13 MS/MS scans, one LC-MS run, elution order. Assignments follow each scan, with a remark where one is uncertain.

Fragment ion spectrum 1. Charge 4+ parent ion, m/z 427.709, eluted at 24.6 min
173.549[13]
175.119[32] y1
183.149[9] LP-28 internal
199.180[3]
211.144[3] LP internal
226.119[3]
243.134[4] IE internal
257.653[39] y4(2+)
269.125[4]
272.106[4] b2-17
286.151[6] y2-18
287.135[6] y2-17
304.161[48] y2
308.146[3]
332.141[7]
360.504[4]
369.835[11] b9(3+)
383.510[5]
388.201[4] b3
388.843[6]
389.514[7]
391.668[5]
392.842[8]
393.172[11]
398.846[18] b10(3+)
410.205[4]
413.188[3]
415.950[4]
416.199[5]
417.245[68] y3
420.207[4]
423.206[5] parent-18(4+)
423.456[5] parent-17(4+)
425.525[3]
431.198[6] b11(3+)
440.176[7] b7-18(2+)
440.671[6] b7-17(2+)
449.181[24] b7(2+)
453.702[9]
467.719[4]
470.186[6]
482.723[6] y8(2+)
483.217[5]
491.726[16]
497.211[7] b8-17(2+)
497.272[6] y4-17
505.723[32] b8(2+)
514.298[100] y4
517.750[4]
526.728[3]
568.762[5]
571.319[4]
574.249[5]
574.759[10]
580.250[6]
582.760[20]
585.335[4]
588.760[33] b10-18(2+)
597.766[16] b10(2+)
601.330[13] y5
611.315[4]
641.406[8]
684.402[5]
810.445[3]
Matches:
* C(cam)KVNNKDLPSPIER, carrying a calcium ion in place of two protons (+37.947 Da) at an undetermined site, strong

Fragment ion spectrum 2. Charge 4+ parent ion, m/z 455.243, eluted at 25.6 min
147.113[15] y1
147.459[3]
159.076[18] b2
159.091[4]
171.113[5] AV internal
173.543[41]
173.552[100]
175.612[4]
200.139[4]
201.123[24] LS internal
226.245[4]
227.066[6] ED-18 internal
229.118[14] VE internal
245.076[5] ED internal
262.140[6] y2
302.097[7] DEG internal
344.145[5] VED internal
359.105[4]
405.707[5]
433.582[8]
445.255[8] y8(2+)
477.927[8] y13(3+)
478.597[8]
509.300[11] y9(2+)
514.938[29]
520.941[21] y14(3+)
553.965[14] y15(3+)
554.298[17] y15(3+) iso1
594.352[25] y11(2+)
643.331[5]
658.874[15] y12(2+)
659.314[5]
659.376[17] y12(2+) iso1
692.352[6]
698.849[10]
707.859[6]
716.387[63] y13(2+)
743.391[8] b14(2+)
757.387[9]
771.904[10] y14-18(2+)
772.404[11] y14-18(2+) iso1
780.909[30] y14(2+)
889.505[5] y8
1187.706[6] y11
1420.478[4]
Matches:
* SAVEDEGLKGK(me3)LSEADK, moderate

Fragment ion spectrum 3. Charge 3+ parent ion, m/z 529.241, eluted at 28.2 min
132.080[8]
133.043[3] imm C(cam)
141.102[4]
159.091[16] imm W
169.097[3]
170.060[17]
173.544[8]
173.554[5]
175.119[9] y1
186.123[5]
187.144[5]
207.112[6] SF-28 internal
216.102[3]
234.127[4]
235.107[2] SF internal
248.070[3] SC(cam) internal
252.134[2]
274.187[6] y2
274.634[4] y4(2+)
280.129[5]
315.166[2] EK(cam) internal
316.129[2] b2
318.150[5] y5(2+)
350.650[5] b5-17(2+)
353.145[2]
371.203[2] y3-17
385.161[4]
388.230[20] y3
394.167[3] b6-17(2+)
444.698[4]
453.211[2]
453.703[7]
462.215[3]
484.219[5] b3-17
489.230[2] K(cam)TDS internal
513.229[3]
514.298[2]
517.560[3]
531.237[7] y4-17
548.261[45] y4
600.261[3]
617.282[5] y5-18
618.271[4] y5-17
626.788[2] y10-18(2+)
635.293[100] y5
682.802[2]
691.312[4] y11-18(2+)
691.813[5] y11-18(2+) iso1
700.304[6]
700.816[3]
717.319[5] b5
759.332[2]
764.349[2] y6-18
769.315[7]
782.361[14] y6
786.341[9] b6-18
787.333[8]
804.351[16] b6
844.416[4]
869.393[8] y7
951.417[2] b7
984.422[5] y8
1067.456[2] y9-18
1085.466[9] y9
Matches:
* WEK(cam)TDSFSC(cam)NVR, weak
* (cam)-WEKTDSFSC(cam)NVR, very weak
Same sequence; the site is what is uncertain.

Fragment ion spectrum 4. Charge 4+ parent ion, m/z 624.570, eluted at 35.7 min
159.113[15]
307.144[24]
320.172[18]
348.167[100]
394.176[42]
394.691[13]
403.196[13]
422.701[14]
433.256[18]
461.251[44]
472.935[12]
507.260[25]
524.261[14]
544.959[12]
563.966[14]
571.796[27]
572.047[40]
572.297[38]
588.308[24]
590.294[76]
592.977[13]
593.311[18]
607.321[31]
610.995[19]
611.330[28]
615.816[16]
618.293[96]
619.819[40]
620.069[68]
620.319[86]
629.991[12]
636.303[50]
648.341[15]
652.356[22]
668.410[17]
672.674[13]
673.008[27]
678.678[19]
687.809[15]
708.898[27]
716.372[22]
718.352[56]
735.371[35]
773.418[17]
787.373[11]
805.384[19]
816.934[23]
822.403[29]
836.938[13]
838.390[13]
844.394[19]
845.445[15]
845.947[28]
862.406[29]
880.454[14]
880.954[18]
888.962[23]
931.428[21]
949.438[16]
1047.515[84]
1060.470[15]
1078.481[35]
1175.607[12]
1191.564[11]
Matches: none found

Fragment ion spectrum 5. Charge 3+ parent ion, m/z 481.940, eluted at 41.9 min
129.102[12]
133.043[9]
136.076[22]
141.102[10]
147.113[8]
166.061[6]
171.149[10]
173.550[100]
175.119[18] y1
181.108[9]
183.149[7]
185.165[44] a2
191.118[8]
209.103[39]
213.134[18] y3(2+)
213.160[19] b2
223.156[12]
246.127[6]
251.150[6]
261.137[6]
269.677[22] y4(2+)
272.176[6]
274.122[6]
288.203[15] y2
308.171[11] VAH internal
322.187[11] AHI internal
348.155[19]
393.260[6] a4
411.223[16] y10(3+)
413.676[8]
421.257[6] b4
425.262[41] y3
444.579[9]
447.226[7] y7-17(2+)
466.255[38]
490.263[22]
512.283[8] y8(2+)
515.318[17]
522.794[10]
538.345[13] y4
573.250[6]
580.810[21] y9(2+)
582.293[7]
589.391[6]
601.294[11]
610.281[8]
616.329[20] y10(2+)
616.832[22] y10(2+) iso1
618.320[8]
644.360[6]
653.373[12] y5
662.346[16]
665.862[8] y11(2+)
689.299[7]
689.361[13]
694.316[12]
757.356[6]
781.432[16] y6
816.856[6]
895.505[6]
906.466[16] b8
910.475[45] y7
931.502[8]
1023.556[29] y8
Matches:
* LVAHIEQDIHLR, very strong

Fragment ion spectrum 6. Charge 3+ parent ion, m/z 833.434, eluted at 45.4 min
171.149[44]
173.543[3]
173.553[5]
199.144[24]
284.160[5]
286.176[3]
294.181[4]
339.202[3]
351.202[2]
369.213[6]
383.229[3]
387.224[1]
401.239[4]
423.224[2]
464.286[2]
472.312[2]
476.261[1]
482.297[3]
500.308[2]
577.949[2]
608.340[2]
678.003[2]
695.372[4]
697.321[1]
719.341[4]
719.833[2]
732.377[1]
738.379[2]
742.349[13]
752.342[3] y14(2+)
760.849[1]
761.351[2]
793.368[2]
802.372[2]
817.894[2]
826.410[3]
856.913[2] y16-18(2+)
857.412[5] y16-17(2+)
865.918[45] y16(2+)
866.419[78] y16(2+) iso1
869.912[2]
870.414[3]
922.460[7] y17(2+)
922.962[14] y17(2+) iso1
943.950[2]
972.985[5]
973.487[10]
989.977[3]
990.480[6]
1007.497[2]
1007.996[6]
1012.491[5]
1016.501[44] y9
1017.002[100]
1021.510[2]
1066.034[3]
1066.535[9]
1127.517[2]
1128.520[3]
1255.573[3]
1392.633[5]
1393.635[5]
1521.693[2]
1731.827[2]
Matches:
* TVPVASVLARDGSDIGWALDTPEK selected as M+1, very weak

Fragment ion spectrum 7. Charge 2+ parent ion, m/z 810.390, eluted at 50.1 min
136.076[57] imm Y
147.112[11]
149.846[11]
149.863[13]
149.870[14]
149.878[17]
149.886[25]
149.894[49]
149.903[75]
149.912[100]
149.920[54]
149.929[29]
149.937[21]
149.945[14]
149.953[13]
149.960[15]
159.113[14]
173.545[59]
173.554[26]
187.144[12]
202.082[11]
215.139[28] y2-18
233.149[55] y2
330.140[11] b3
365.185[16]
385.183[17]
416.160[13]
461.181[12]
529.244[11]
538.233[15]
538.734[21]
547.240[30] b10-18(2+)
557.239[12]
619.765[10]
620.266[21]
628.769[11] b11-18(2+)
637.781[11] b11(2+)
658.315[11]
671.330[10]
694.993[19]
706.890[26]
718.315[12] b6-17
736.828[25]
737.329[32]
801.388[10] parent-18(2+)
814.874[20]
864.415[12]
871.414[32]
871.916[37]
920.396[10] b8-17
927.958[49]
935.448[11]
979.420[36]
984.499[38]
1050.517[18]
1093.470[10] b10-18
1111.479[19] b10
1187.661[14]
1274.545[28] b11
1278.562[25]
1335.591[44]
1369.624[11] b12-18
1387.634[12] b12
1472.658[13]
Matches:
* QSNNKYMASSYLTL, moderate

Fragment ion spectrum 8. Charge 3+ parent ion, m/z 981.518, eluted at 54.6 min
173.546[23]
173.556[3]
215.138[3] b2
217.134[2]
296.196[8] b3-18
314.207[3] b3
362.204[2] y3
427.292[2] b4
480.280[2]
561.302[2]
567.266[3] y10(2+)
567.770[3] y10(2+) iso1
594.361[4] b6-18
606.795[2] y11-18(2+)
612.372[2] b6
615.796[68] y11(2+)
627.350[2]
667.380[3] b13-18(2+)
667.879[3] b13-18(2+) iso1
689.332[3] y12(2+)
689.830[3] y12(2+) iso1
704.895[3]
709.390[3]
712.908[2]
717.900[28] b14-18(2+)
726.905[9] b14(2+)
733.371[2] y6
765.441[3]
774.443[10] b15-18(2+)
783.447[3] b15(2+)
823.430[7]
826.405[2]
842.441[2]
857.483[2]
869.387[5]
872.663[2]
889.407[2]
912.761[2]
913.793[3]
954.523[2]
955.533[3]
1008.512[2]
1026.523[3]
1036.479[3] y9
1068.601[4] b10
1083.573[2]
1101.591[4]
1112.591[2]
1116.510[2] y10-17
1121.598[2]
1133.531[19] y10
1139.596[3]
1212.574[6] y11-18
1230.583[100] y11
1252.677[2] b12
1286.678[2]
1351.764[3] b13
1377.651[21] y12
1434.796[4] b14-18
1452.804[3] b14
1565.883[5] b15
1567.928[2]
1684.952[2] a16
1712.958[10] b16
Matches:
* LTVLGQPK(cam)SSPSVTLFPPSSEELETNK, moderate

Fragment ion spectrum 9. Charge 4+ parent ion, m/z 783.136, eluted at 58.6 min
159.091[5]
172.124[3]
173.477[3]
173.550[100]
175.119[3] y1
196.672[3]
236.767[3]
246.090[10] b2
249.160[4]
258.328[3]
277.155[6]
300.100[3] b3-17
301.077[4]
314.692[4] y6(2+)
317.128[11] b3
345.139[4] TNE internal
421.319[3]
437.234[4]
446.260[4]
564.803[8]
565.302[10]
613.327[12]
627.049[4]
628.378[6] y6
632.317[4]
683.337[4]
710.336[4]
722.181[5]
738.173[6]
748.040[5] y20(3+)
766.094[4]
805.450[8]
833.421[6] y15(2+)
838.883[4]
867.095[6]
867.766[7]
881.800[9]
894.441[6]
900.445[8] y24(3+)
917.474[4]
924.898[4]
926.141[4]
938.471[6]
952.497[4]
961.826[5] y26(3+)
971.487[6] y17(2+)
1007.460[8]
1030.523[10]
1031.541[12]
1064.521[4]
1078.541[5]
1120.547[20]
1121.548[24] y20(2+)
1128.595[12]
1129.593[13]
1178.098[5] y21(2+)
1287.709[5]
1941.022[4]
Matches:
* MNALTNELSNVEFHC(cam)GRAEDLVPGLVSR selected as M+1, strong

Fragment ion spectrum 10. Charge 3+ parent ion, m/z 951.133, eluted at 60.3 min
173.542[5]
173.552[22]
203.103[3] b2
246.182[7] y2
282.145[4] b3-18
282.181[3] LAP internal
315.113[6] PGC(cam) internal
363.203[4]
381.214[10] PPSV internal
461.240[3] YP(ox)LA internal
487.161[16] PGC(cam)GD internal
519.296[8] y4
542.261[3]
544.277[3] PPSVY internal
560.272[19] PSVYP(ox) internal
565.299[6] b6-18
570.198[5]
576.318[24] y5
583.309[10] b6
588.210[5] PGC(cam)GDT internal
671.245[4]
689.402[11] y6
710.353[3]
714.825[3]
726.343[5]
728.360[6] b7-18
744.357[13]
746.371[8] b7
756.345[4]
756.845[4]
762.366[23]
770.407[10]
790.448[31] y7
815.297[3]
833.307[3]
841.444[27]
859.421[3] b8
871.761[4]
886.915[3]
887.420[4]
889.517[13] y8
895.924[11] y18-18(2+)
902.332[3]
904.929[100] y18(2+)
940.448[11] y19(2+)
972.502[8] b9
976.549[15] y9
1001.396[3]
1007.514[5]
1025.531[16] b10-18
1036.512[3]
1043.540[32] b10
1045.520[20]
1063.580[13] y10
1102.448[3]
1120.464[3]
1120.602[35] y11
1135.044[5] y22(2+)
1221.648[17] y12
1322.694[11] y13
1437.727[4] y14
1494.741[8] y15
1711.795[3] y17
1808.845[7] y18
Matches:
* TTPPSVYP(ox)LAPGC(cam)GDTTGSSVTLGC(cam)LVK, weak

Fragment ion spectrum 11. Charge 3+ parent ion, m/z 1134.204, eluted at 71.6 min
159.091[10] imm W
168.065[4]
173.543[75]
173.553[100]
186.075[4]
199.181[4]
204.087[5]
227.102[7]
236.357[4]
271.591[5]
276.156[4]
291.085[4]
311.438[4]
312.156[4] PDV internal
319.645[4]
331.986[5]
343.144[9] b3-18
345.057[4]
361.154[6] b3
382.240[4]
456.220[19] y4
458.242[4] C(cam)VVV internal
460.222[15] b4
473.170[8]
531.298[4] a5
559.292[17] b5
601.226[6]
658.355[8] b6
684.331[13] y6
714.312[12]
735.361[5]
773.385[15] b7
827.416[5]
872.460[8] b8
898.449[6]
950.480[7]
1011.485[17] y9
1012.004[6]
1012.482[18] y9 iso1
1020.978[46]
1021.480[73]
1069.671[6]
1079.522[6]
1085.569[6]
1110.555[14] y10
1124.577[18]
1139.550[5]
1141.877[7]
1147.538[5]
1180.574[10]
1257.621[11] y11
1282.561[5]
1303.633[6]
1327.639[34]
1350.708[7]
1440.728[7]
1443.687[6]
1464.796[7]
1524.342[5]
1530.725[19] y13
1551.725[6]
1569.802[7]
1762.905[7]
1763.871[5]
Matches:
* VTC(cam)VVVDVSEDDPDVQISWFVNNVEVHTAQ, strong

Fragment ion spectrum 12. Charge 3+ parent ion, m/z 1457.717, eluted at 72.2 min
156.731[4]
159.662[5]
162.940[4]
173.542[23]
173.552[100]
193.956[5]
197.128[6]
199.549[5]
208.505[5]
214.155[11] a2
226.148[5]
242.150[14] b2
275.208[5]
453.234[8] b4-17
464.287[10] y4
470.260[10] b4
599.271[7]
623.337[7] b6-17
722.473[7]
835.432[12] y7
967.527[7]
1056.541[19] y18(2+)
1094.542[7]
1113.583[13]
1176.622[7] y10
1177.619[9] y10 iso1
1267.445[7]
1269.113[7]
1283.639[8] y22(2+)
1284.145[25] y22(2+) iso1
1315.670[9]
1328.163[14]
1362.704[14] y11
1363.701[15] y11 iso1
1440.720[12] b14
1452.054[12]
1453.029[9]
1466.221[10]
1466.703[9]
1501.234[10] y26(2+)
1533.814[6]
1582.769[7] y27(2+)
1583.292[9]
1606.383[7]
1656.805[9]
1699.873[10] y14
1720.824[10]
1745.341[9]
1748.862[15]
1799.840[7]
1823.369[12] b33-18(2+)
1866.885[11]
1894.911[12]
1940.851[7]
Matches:
* QILDLGSGFGAFYANYSPEDLPSLDSHIWLLDQQDVAFK selected as M+1, strong

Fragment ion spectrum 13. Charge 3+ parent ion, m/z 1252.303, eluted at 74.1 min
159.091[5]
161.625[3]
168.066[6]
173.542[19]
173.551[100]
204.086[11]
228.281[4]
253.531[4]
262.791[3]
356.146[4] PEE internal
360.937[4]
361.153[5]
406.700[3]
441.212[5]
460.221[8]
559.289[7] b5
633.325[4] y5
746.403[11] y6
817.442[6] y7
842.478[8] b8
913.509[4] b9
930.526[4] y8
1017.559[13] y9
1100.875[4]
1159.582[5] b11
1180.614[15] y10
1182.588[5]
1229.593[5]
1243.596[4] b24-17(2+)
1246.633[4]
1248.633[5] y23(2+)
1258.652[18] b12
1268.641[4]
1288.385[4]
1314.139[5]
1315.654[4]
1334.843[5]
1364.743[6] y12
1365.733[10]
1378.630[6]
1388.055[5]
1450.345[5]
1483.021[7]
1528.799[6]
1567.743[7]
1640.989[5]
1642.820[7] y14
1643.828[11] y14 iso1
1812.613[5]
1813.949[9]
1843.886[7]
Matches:
* KMGELGLLAMDVPEELSGAGLDYLAYSIALEEISR selected as M+1, strong

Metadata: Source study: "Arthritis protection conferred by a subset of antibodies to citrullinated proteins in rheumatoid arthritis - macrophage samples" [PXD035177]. Sample organism: Mus musculus. The digest was prepared with trypsin. Mass spectrometer Orbitrap Fusion Lumos, fragmentation HCD.